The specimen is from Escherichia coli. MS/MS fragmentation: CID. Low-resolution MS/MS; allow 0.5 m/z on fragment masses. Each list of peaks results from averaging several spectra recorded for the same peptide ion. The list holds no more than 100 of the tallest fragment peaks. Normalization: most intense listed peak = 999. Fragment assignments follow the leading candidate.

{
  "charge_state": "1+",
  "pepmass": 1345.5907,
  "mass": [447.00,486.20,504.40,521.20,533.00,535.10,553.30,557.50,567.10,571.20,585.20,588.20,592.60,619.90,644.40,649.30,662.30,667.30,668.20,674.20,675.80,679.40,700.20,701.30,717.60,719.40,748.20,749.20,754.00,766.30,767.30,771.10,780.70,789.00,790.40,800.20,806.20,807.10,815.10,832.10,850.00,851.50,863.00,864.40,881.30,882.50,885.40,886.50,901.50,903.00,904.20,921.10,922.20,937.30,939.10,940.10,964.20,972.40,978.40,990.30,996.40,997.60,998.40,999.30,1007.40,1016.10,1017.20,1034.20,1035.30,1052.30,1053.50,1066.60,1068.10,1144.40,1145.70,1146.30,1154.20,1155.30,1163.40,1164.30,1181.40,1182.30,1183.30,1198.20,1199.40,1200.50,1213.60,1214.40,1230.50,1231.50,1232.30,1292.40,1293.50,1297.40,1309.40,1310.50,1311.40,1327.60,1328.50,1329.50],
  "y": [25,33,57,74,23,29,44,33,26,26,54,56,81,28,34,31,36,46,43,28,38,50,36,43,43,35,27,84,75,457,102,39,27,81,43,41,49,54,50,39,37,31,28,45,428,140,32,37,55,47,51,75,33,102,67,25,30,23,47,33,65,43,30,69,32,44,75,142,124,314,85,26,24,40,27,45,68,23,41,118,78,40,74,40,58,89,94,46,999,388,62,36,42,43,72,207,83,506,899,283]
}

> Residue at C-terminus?
Lysine, symbol K.

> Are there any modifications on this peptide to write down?
None to report.

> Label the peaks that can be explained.
766.30  y7+
881.30  y8+ +D
1230.50  y11+ +SFD
1052.30  b10+
749.20  y7-NH3+
1034.20  b10-H2O+
1327.60  parent-H2O+
1328.50  parent-NH3+
767.30  y7+ iso1
1053.50  b10+ iso1
1231.50  y11+ iso1

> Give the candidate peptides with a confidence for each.
DSFDDSSANLFK (confidence 99%)

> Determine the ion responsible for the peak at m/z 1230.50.
That peak, m/z 1230.50, is y11+: the last 11 residues (SFDDSSANLFK), charge 1+.

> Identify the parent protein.
PTS system mannitol-specific EIICBA component (mtlA, P00550), residues 484 to 495.

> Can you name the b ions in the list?
b10.